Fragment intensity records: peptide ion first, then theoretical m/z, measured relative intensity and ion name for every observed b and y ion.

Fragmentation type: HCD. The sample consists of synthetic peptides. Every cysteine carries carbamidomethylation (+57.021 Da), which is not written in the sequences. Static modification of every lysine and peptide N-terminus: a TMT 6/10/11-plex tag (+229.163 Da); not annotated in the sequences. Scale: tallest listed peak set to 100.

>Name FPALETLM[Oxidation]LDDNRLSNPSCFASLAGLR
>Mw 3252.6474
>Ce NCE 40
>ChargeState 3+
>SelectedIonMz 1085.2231
#mass/charge|int|label
175.1190|53|y1+
288.2030|3|y2+
345.2245|10|y3+
377.2386|100|b1+
416.2616|12|y4+
474.2914|8|b2+
529.3456|8|y5+
545.3285|30|b3+
589.8030|2|y11++
616.3777|11|y6+
658.4125|24|b4+
687.4148|10|y7+
787.4551|32|b5+
824.9330|2|y15++
834.4832|11|y8+
881.4558|2|b13++
881.9545|82|y16++
888.5028|23|b6+
939.4680|32|y17++
994.5139|11|y9+
996.9814|4|y18++
1001.5869|11|b7+
1038.5353|2|b16++
1053.5234|8|y19++
1081.5459|13|y10+
1130.5776|2|b18++
1178.5986|52|y11+
1292.6416|12|y12+
1319.6458|2|b21++
1379.6736|18|y13+
1390.6890|3|y25++
1492.7577|14|y14+

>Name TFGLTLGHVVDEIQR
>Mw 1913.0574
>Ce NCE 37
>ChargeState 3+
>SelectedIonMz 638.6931
#mass/charge|int|label
175.1190|17|y1+
303.1775|3|y2+
331.2179|7|b1+
416.2616|12|y3+
478.2863|5|b2+
498.2671|17|y8++
526.7778|5|y9++
528.8056|41|b8++
535.3077|22|b3+
545.3042|37|y4+
578.3398|12|b9++
583.3198|2|y10++
627.8740|19|b10++
648.3918|34|b4+
660.3311|31|y5+
685.3875|8|b11++
749.4395|51|b5+
749.9088|8|b12++
759.3995|100|y6+
792.4307|2|y14++
858.4680|69|y7+
862.5236|22|b6+
919.5450|90|b7+
995.5269|12|y8+
1052.5483|22|y9+
1165.6324|5|y10+
1266.6801|2|y11+

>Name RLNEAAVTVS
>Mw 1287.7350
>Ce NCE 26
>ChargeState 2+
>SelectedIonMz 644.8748
#mass/charge|int|label
205.1183|6|y2+
306.1660|4|y3+
407.2426|3|b5++
442.7612|11|b6++
492.2954|38|b7++
542.8193|100|b8++
592.3535|66|b9++
742.4409|1|b4+
813.4780|2|b5+
884.5151|10|b6+
983.5836|20|b7+
1084.6312|14|b8+

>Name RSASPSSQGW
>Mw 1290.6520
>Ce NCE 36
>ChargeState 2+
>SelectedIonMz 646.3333
#mass/charge|int|label
205.0972|67|y1+
262.1186|63|y2+
364.7163|7|b5++
386.2713|13|b1+
390.1772|6|y3+
408.2323|31|b6++
451.7483|38|b7++
473.3033|6|b2+
477.2092|3|y4+
515.7776|100|b8++
544.2883|63|b9++
564.2413|1|y5+
631.3725|34|b4+
661.2940|19|y6+
728.4252|2|b5+
748.3260|2|y7+
815.4573|22|b6+
902.4893|30|b7+
1030.5479|21|b8+
1087.5693|21|b9+

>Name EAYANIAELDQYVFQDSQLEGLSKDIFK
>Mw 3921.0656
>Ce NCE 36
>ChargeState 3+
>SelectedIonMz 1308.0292
#mass/charge|int|label
359.2128|35|b1+
376.2757|41|y1+
430.2499|39|b2+
523.3442|32|y2+
554.8602|5|y5++
593.3132|49|b3+
598.3762|15|y6++
636.4282|53|y3+
654.9182|7|y7++
664.3503|47|b4+
683.4290|36|y8++
747.9503|13|y9++
751.4551|20|y4+
778.3933|100|b5+
804.4922|16|y10++
868.5215|5|y11++
891.4774|81|b6+
912.0376|55|y12++
962.5145|60|b7+
969.5510|12|y13++
1033.5803|12|y14++
1091.5570|76|b8+
1107.1145|23|y15++
1108.7130|13|y5+
1156.6488|11|y16++
1195.7451|32|y6+
1204.6411|28|b9+
1238.1804|7|y17++
1319.6681|49|b10+
1359.7231|4|y19++
1365.8506|32|y8+
1416.2653|4|y20++
1447.7267|20|b11+
1494.8932|17|y9+
1516.3051|5|y22++
1572.8470|3|y23++
1607.9773|13|y10+
1610.7899|12|b12+
1643.8296|3|b25++
1709.8584|11|b13+
1736.0359|3|y11+
1823.0679|7|y12+
1856.9268|4|b14+
1938.0948|4|y13+

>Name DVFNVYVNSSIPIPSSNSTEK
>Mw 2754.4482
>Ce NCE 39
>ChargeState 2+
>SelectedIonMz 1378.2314
#mass/charge|int|label
345.1971|40|b1+
376.2757|31|y1+
444.2656|34|b2+
505.3183|13|y2+
591.3340|27|b3+
606.3660|11|y3+
693.3980|14|y4+
705.3769|87|b4+
804.4453|72|b5+
807.4410|9|y5+
894.4730|12|y6+
967.5087|54|b6+
981.5050|5|y7+
1066.5770|26|b7+
1078.5577|100|y8+
1180.6200|11|b8+
1191.6418|4|y9+
1267.6520|8|b9+
1288.6946|60|y10+
1354.6841|9|b10+
1401.7787|4|y11+
1467.7681|4|b11+